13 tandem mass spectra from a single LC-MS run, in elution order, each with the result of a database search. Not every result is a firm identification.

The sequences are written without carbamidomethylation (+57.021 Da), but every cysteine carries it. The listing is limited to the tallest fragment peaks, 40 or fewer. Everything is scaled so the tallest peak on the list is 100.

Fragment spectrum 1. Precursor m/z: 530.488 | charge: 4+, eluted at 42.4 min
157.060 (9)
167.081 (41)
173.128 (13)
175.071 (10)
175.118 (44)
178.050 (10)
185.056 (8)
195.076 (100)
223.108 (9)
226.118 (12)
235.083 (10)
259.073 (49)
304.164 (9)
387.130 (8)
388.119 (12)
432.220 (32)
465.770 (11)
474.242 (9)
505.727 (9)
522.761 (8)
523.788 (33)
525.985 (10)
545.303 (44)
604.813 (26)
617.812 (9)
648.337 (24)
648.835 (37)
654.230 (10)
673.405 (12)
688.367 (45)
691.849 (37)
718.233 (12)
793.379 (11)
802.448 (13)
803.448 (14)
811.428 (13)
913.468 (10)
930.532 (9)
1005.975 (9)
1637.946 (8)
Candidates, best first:
  QM[Oxidation]EESDSSYDKEKLQER at M+1, probability 0.99
PTMs: oxidation on M2 | Calculated monoisotopic mass: 2116.9219 Da | Precursor neutral mass: 2117.923 Da (M+1 peak)
Assigned peaks:
157.060 (9) int SS-H2O
167.081 (41) ?
173.128 (13) ?
175.071 (10) int SS
175.118 (44) y1
178.050 (10) ?
185.056 (8) ?
195.076 (100) ?
223.108 (9) ?
226.118 (12) ?
235.083 (10) ?
259.073 (49) b2-NH3
304.164 (9) y2
387.130 (8) b3-H2O
388.119 (12) b3-NH3
432.220 (32) y3
465.770 (11) y7^2
474.242 (9) ?
505.727 (9) ?
522.761 (8) ?
523.788 (33) ?
525.985 (10) prec-NH3^4
545.303 (44) y4
604.813 (26) y9^2
617.812 (9) ?
648.337 (24) y10^2
648.835 (37) y10^2 isotope
654.230 (10) ?
673.405 (12) y5
688.367 (45) ?
691.849 (37) y11^2
718.233 (12) b6-H2O
793.379 (11) ?
802.448 (13) y6
803.448 (14) y6 isotope
811.428 (13) ?
913.468 (10) ?
930.532 (9) y7
1005.975 (9) ?
1637.946 (8) ?

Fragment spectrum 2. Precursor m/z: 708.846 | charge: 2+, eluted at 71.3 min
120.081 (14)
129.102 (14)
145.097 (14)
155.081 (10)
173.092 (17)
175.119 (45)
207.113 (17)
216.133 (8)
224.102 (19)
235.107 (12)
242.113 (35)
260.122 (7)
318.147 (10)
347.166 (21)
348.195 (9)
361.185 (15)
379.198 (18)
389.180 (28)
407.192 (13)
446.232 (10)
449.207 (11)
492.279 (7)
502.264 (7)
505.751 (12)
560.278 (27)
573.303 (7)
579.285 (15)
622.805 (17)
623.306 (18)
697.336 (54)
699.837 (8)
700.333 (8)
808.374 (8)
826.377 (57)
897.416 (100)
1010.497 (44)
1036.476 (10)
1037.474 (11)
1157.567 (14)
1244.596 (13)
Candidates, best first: none found
Precursor neutral mass: 1415.677 Da

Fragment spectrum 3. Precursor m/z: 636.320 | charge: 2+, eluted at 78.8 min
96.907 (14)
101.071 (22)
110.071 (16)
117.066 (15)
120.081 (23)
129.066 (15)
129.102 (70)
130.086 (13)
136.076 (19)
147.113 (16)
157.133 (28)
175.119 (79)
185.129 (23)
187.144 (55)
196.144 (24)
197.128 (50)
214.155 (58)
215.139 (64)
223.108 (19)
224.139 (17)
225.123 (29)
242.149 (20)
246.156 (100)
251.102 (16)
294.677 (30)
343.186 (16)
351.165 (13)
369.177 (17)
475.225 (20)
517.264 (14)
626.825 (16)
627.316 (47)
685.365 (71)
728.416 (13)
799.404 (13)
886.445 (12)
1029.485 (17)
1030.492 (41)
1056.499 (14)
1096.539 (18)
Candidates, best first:
  QLGSSNPLNN[Deamidated]AR, probability 0.95
PTMs: deamidation on N10 | Calculated monoisotopic mass: 1270.6266 Da | Precursor neutral mass: 1270.625 Da
Assigned peaks:
96.907 (14) ?
101.071 (22) a1
110.071 (16) ?
117.066 (15) ?
120.081 (23) ?
129.066 (15) ?
129.102 (70) ?
130.086 (13) ?
136.076 (19) ?
147.113 (16) ?
157.133 (28) ?
175.119 (79) y1
185.129 (23) ?
187.144 (55) ?
196.144 (24) ?
197.128 (50) ?
214.155 (58) a2
215.139 (64) ?
223.108 (19) ?
224.139 (17) b2-H2O
225.123 (29) b2-NH3
242.149 (20) b2
246.156 (100) y2
251.102 (16) ?
294.677 (30) ?
343.186 (16) y6^2
351.165 (13) ?
369.177 (17) b4-NH3
475.225 (20) y4
517.264 (14) ?
626.825 (16) ?
627.316 (47) prec-H2O^2
685.365 (71) y6
728.416 (13) ?
799.404 (13) y7
886.445 (12) y8
1029.485 (17) ?
1030.492 (41) y10
1056.499 (14) ?
1096.539 (18) ?

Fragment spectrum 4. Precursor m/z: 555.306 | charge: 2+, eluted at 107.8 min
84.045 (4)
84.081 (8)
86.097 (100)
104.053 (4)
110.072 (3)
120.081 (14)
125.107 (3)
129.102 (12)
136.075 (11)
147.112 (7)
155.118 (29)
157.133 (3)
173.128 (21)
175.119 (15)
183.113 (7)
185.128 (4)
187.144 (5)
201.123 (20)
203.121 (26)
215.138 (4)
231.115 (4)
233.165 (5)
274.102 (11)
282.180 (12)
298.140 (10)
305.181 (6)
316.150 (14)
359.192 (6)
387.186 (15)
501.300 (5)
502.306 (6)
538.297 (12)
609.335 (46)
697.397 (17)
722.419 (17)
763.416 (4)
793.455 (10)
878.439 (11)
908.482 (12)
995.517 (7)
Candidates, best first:
  LSDAIATYVR at M+1, probability 0.99
PTMs: none | Calculated monoisotopic mass: 1107.5924 Da | Precursor neutral mass: 1108.597 Da (M+1 peak)
Assigned peaks:
84.045 (4) ?
84.081 (8) ?
86.097 (100) imm. L/I
104.053 (4) ?
110.072 (3) ?
120.081 (14) ?
125.107 (3) ?
129.102 (12) ?
136.075 (11) imm. Y
147.112 (7) ?
155.118 (29) ?
157.133 (3) int AI-CO
173.128 (21) a2
175.119 (15) y1
183.113 (7) b2-H2O
185.128 (4) int AI
187.144 (5) ?
201.123 (20) b2
203.121 (26) ?
215.138 (4) ?
231.115 (4) ?
233.165 (5) ?
274.102 (11) int SDA
282.180 (12) ?
298.140 (10) b3-H2O
305.181 (6) ?
316.150 (14) b3
359.192 (6) a4
387.186 (15) b4
501.300 (5) ?
502.306 (6) ?
538.297 (12) y4
609.335 (46) y5
697.397 (17) ?
722.419 (17) y6
763.416 (4) ?
793.455 (10) y7
878.439 (11) ?
908.482 (12) y8
995.517 (7) y9

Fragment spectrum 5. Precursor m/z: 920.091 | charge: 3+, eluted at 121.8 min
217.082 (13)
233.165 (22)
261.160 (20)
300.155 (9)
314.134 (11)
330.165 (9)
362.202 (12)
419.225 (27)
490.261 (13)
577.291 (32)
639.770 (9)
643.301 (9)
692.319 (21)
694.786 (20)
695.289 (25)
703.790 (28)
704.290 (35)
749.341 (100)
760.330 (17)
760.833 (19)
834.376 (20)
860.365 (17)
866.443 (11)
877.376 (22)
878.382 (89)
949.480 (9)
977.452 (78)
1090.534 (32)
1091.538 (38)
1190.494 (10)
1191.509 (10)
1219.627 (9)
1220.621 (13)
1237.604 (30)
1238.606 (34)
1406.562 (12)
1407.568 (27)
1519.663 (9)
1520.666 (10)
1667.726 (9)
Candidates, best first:
  LADCSSKDPSESEIFIVEGDSAGGSAK at M+2, probability 0.99
PTMs: only the fixed ones | Calculated monoisotopic mass: 2755.2494 Da | Precursor neutral mass: 2757.251 Da (M+2 peak)
Assigned peaks:
217.082 (13) int SE
233.165 (22) int IF-CO
261.160 (20) int IF
300.155 (9) b3
314.134 (11) int PSE
330.165 (9) int SEI
362.202 (12) y4
419.225 (27) y5
490.261 (13) y6
577.291 (32) y7
639.770 (9) ?
643.301 (9) ?
692.319 (21) y8
694.786 (20) b13-H2O^2
695.289 (25) b13-H2O^2 isotope
703.790 (28) b13^2
704.290 (35) b13^2 isotope
749.341 (100) y9
760.330 (17) b14^2
760.833 (19) b14^2 isotope
834.376 (20) ?
860.365 (17) y10-H2O
866.443 (11) ?
877.376 (22) b8
878.382 (89) y10
949.480 (9) ?
977.452 (78) y11
1090.534 (32) y12
1091.538 (38) y12 isotope
1190.494 (10) b11
1191.509 (10) ?
1219.627 (9) ?
1220.621 (13) ?
1237.604 (30) y13
1238.606 (34) y13 isotope
1406.562 (12) b13
1407.568 (27) b13 isotope
1519.663 (9) b14
1520.666 (10) b14 isotope
1667.726 (9) ?

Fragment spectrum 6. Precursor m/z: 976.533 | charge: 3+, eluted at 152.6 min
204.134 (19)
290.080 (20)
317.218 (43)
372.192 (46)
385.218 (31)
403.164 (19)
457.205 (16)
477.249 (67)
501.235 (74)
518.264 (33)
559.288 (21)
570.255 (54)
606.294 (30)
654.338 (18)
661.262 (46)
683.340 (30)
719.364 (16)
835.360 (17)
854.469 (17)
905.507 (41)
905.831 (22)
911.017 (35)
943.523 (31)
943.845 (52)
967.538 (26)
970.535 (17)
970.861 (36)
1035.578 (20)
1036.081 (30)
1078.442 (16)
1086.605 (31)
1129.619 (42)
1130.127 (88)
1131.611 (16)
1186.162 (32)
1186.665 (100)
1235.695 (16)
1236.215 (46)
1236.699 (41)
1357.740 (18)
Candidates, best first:
  VNGGEVLSTHIIARPHEN[Deamidated]LEYVLPIR, probability 0.35
Precursor neutral mass: 2926.577 Da
Assigned peaks:
204.134 (19) ?
290.080 (20) ?
317.218 (43) ?
372.192 (46) ?
385.218 (31) ?
403.164 (19) ?
457.205 (16) b5
477.249 (67) ?
501.235 (74) ?
518.264 (33) ?
559.288 (21) ?
570.255 (54) ?
606.294 (30) ?
654.338 (18) ?
661.262 (46) ?
683.340 (30) ?
719.364 (16) ?
835.360 (17) ?
854.469 (17) y14^2
905.507 (41) ?
905.831 (22) ?
911.017 (35) y15^2
943.523 (31) ?
943.845 (52) ?
967.538 (26) y16^2
970.535 (17) prec-H2O^3
970.861 (36) prec-NH3^3
1035.578 (20) ?
1036.081 (30) y17^2
1078.442 (16) ?
1086.605 (31) y18^2
1129.619 (42) ?
1130.127 (88) y19^2
1131.611 (16) ?
1186.162 (32) ?
1186.665 (100) y20^2
1235.695 (16) ?
1236.215 (46) y21^2
1236.699 (41) ?
1357.740 (18) y24^2

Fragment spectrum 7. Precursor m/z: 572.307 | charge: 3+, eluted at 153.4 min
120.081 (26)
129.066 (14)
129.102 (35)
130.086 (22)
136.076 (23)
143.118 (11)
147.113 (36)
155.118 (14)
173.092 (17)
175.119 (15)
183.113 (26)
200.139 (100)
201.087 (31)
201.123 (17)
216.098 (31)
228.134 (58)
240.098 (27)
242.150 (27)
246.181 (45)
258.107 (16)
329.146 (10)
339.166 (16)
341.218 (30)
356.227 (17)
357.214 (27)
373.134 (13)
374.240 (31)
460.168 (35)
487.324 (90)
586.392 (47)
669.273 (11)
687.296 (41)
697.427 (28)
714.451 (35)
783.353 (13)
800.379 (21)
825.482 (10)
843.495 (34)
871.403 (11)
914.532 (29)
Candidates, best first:
  NLSQEEIAEQVVQVK at M+1, probability 0.85
PTMs: none | Calculated monoisotopic mass: 1712.8945 Da | Precursor neutral mass: 1713.899 Da (M+1 peak)
Assigned peaks:
120.081 (26) ?
129.066 (14) ?
129.102 (35) y1-H2O
130.086 (22) y1-NH3
136.076 (23) ?
143.118 (11) ?
147.113 (36) y1
155.118 (14) ?
173.092 (17) ?
175.119 (15) ?
183.113 (26) ?
200.139 (100) a2
201.087 (31) ?
201.123 (17) ?
216.098 (31) ?
228.134 (58) b2
240.098 (27) ?
242.150 (27) ?
246.181 (45) y2
258.107 (16) ?
329.146 (10) int AEQ
339.166 (16) ?
341.218 (30) ?
356.227 (17) y3-H2O
357.214 (27) y3-NH3
373.134 (13) ?
374.240 (31) y3
460.168 (35) ?
487.324 (90) ?
586.392 (47) ?
669.273 (11) ?
687.296 (41) ?
697.427 (28) ?
714.451 (35) ?
783.353 (13) ?
800.379 (21) ?
825.482 (10) ?
843.495 (34) ?
871.403 (11) ?
914.532 (29) ?

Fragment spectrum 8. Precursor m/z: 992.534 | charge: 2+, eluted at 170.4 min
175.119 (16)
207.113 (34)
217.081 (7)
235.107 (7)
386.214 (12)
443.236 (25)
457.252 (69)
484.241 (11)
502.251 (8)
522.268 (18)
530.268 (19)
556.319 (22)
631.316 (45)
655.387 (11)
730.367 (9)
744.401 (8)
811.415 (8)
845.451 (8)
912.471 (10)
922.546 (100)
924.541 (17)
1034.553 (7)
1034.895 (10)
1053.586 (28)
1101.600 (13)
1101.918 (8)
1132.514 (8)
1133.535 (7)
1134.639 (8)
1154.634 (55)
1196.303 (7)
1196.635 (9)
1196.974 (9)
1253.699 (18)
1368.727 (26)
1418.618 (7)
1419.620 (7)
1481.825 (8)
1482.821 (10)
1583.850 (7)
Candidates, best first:
  LASETLDVTMPAVVVPQGR at M+1, probability 0.99
PTMs: none | Calculated monoisotopic mass: 1982.0507 Da | Precursor neutral mass: 1983.053 Da (M+1 peak)
Assigned peaks:
175.119 (16) y1
207.113 (34) ?
217.081 (7) int SE
235.107 (7) ?
386.214 (12) ?
443.236 (25) ?
457.252 (69) y4
484.241 (11) b5-H2O
502.251 (8) b5
522.268 (18) ?
530.268 (19) ?
556.319 (22) y5
631.316 (45) ?
655.387 (11) y6
730.367 (9) b7
744.401 (8) ?
811.415 (8) b8-H2O
845.451 (8) ?
912.471 (10) b9-H2O
922.546 (100) y9
924.541 (17) ?
1034.553 (7) ?
1034.895 (10) ?
1053.586 (28) y10
1101.600 (13) ?
1101.918 (8) ?
1132.514 (8) ?
1133.535 (7) ?
1134.639 (8) ?
1154.634 (55) y11
1196.303 (7) ?
1196.635 (9) ?
1196.974 (9) ?
1253.699 (18) y12
1368.727 (26) y13
1418.618 (7) ?
1419.620 (7) ?
1481.825 (8) y14
1482.821 (10) y14 isotope
1583.850 (7) ?

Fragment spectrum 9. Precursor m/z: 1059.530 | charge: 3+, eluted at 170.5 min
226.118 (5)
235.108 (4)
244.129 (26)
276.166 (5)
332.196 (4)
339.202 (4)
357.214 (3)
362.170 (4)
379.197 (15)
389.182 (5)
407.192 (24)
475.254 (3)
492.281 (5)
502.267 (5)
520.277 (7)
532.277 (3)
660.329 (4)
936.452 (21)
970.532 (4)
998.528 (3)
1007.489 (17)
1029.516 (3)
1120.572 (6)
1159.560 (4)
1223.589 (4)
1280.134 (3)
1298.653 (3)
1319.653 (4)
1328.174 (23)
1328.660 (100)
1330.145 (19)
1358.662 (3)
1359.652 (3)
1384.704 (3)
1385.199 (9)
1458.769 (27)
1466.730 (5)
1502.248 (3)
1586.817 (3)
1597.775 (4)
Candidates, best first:
  TAAYIPLQEMSIN[Deamidated]RVESPDEVLQANETR at M+1, probability 0.50
  TAAYIPLQEMSINRVESPDEVLQAN[Deamidated]ETR at M+1, probability 0.30
  TAAYIPLQEMSINRVESPDEVLQ[Deamidated]ANETR at M+1, probability 0.10
Precursor neutral mass: 3175.568 Da (M+1 peak)
Assigned peaks (top candidate):
226.118 (5) b3-H2O
235.108 (4) int AY
244.129 (26) b3
276.166 (5) y2
332.196 (4) ?
339.202 (4) int PLQ
357.214 (3) ?
362.170 (4) ?
379.197 (15) a4
389.182 (5) b4-H2O
407.192 (24) b4
475.254 (3) ?
492.281 (5) a5
502.267 (5) b5-H2O
520.277 (7) b5
532.277 (3) ?
660.329 (4) ?
936.452 (21) ?
970.532 (4) ?
998.528 (3) ?
1007.489 (17) ?
1029.516 (3) y18^2
1120.572 (6) ?
1159.560 (4) y20^2
1223.589 (4) y21^2
1280.134 (3) y22^2
1298.653 (3) ?
1319.653 (4) y23-H2O^2
1328.174 (23) ?
1328.660 (100) y23^2
1330.145 (19) ?
1358.662 (3) y12
1359.652 (3) ?
1384.704 (3) ?
1385.199 (9) y24^2
1458.769 (27) ?
1466.730 (5) y25^2
1502.248 (3) y26^2
1586.817 (3) ?
1597.775 (4) ?

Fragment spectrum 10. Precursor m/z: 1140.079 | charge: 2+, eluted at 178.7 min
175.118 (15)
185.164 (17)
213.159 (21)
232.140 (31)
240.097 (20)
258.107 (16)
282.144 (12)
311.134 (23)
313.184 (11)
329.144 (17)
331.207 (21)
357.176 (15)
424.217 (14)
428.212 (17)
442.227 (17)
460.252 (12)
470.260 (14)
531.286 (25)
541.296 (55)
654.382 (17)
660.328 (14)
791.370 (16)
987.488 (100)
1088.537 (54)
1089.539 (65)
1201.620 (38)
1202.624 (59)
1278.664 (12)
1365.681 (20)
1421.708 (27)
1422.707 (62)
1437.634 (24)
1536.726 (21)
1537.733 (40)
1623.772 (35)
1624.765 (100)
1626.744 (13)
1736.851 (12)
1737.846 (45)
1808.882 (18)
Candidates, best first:
  IVEQALSDGYLTPVMEAEVGR at M+2, probability 0.99
PTMs: none | Calculated monoisotopic mass: 2276.1358 Da | Precursor neutral mass: 2278.143 Da (M+2 peak)
Assigned peaks:
175.118 (15) y1
185.164 (17) a2
213.159 (21) b2
232.140 (31) y2
240.097 (20) int EQ-H2O
258.107 (16) int EQ
282.144 (12) ?
311.134 (23) int EQA-H2O
313.184 (11) int QAL
329.144 (17) int EQA
331.207 (21) y3
357.176 (15) int VEQ
424.217 (14) ?
428.212 (17) int VEQA
442.227 (17) int EQAL
460.252 (12) y4
470.260 (14) b4
531.286 (25) y5
541.296 (55) b5
654.382 (17) b6
660.328 (14) y6
791.370 (16) y7
987.488 (100) y9
1088.537 (54) y10
1089.539 (65) y10 isotope
1201.620 (38) y11
1202.624 (59) y11 isotope
1278.664 (12) ?
1365.681 (20) ?
1421.708 (27) y13
1422.707 (62) y13 isotope
1437.634 (24) ?
1536.726 (21) y14
1537.733 (40) y14 isotope
1623.772 (35) y15
1624.765 (100) y15 isotope
1626.744 (13) ?
1736.851 (12) y16
1737.846 (45) y16 isotope
1808.882 (18) ?

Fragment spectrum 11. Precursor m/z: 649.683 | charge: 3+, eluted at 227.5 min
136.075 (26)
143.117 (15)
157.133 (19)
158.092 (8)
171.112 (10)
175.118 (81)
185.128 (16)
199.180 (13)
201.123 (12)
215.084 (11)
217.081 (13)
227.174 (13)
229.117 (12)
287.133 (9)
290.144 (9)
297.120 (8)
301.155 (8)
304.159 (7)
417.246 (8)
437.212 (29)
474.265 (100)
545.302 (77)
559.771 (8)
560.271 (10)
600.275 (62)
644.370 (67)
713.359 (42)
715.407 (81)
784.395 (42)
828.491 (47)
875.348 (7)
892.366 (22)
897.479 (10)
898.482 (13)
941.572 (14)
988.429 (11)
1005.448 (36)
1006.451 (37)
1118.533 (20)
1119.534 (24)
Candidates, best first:
  LDEGQYDAIILAVAGLER at M+1, probability 0.99
PTMs: none | Calculated monoisotopic mass: 1945.0157 Da | Precursor neutral mass: 1946.027 Da (M+1 peak)
Assigned peaks:
136.075 (26) imm. Y
143.117 (15) int AV-CO
157.133 (19) int AI-CO
158.092 (8) y1-NH3
171.112 (10) int AV
175.118 (81) y1
185.128 (16) int AI
199.180 (13) int II-CO
201.123 (12) a2
215.084 (11) ?
217.081 (13) ?
227.174 (13) int II
229.117 (12) b2
287.133 (9) y2-NH3
290.144 (9) ?
297.120 (8) ?
301.155 (8) ?
304.159 (7) y2
417.246 (8) y3
437.212 (29) ?
474.265 (100) y4
545.302 (77) y5
559.771 (8) ?
560.271 (10) ?
600.275 (62) ?
644.370 (67) y6
713.359 (42) ?
715.407 (81) y7
784.395 (42) ?
828.491 (47) y8
875.348 (7) ?
892.366 (22) b8
897.479 (10) ?
898.482 (13) ?
941.572 (14) y9
988.429 (11) b9-NH3
1005.448 (36) b9
1006.451 (37) b9 isotope
1118.533 (20) b10
1119.534 (24) b10 isotope

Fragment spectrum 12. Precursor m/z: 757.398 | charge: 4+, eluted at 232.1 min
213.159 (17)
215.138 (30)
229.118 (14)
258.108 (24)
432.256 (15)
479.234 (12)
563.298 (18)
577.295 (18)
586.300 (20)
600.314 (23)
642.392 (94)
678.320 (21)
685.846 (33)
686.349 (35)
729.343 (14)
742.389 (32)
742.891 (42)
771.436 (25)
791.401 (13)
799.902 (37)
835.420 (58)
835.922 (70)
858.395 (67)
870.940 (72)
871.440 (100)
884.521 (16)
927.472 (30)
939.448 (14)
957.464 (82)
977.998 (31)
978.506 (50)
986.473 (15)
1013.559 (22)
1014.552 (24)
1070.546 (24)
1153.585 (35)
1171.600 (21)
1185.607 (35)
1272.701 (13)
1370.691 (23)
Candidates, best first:
  KEWGVEEVITLAADLGQGDELEPIREK at M+2, probability 0.99
PTMs: none | Calculated monoisotopic mass: 3023.5451 Da | Precursor neutral mass: 3025.563 Da (M+2 peak)
Assigned peaks:
213.159 (17) int VI
215.138 (30) int IT
229.118 (14) int VE
258.108 (24) int AAD
432.256 (15) y3
479.234 (12) b8^2
563.298 (18) ?
577.295 (18) b10-H2O^2
586.300 (20) b10^2
600.314 (23) b5
642.392 (94) y5
678.320 (21) ?
685.846 (33) y12^2
686.349 (35) y12^2 isotope
729.343 (14) b6
742.389 (32) y13^2
742.891 (42) y13^2 isotope
771.436 (25) y6
791.401 (13) y14-NH3^2
799.902 (37) y14^2
835.420 (58) y15^2
835.922 (70) y15^2 isotope
858.395 (67) b7
870.940 (72) y16^2
871.440 (100) y16^2 isotope
884.521 (16) y7
927.472 (30) y17^2
939.448 (14) b8-H2O
957.464 (82) b8
977.998 (31) y18^2
978.506 (50) y18^2 isotope
986.473 (15) ?
1013.559 (22) y8
1014.552 (24) ?
1070.546 (24) b9
1153.585 (35) b10-H2O
1171.600 (21) b10
1185.607 (35) y10
1272.701 (13) ?
1370.691 (23) y12

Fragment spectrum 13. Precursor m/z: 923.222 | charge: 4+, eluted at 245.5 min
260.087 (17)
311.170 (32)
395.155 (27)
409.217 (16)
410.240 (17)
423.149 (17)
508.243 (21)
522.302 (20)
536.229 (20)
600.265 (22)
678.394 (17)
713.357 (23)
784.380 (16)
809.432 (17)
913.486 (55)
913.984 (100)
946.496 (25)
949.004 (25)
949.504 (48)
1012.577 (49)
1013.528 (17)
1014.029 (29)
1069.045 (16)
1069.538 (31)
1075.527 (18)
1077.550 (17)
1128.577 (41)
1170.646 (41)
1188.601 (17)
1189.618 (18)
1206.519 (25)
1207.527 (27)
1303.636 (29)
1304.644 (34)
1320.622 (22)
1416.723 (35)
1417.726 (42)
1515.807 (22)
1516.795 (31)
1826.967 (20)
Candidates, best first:
  GSDYLADQDAVALLTQEAPNVVIDLEHMGVLFSR at M+3, probability 0.95
PTMs: none | Calculated monoisotopic mass: 3685.8298 Da | Precursor neutral mass: 3688.859 Da (M+3 peak)
Assigned peaks:
260.087 (17) b3
311.170 (32) int PNV
395.155 (27) a4
409.217 (16) y3
410.240 (17) int PNVV
423.149 (17) b4
508.243 (21) ?
522.302 (20) y4
536.229 (20) b5
600.265 (22) ?
678.394 (17) y6
713.357 (23) ?
784.380 (16) ?
809.432 (17) y7
913.486 (55) y16^2
913.984 (100) y16^2 isotope
946.496 (25) y8
949.004 (25) y17^2
949.504 (48) y17^2 isotope
1012.577 (49) ?
1013.528 (17) y18^2
1014.029 (29) y18^2 isotope
1069.045 (16) y19-NH3^2
1069.538 (31) y19-NH3^2 isotope
1075.527 (18) y9
1077.550 (17) y19^2
1128.577 (41) ?
1170.646 (41) ?
1188.601 (17) y10
1189.618 (18) ?
1206.519 (25) b12
1207.527 (27) b12 isotope
1303.636 (29) y11
1304.644 (34) y11 isotope
1320.622 (22) ?
1416.723 (35) y12
1417.726 (42) y12 isotope
1515.807 (22) y13
1516.795 (31) ?
1826.967 (20) ?

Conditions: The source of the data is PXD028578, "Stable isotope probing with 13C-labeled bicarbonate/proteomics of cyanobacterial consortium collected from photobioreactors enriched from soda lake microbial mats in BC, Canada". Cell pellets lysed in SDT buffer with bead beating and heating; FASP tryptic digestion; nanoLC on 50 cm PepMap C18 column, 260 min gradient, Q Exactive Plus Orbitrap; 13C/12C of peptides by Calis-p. Conditions of this sample: organism: cyanobacterial consortium (Candidatus Phormidium alkaliphilum with heterotrophic bacteria); material: cell pellet; treatment: 13C-bicarbonate (2% 13C); setting: stirred photobioreactor, 16:8 h light:dark. The peptides come from proteins digested with trypsin. MS2 fragmentation method: HCD.